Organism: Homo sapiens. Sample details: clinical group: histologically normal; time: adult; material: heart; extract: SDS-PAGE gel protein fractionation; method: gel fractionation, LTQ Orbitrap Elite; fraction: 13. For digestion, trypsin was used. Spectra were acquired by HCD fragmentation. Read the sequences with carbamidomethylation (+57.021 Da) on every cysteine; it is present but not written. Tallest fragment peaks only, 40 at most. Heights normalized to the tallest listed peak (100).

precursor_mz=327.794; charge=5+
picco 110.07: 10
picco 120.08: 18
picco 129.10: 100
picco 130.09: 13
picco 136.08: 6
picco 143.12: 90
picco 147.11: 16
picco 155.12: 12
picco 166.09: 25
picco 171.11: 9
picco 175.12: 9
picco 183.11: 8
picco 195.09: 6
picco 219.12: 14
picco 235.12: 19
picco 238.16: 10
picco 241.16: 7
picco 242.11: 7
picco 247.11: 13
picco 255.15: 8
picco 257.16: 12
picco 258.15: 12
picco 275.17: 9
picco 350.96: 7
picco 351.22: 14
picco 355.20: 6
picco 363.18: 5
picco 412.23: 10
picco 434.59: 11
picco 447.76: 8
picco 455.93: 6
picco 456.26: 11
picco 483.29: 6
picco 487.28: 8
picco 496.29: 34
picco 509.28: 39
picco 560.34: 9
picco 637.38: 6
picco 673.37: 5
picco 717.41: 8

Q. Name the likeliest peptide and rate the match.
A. GLVM[Oxidation]VKPGSIKPHQK (prob. 99%)

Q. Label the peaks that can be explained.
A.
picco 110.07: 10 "Imm-H"
picco 120.08: 18 "none"
picco 129.10: 100 "y1-18"
picco 130.09: 13 "y1-17"
picco 136.08: 6 "none"
picco 143.12: 90 "a2"
picco 147.11: 16 "y1"
picco 155.12: 12 "none"
picco 166.09: 25 "none"
picco 171.11: 9 "b2"
picco 175.12: 9 "none"
picco 183.11: 8 "none"
picco 195.09: 6 "none"
picco 219.12: 14 "VM[Oxidation]-28 internal"
picco 235.12: 19 "PH internal"
picco 238.16: 10 "none"
picco 241.16: 7 "none"
picco 242.11: 7 "PGS internal"
picco 247.11: 13 "VM[Oxidation] internal"
picco 255.15: 8 "y4^2"
picco 257.16: 12 "y2-18"
picco 258.15: 12 "y2-17"
picco 275.17: 9 "y2"
picco 350.96: 7 "none"
picco 351.22: 14 "none"
picco 355.20: 6 "PGSI internal"
picco 363.18: 5 "PHQ internal"
picco 412.23: 10 "y3"
picco 434.59: 11 "none"
picco 447.76: 8 "y8^2"
picco 455.93: 6 "y12^3"
picco 456.26: 11 "none"
picco 483.29: 6 "PGSIK internal"
picco 487.28: 8 "y9-18^2"
picco 496.29: 34 "y9^2"
picco 509.28: 39 "y4"
picco 560.34: 9 "y10^2"
picco 637.38: 6 "y5"
picco 673.37: 5 "none"
picco 717.41: 8 "none"

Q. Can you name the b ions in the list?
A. b2.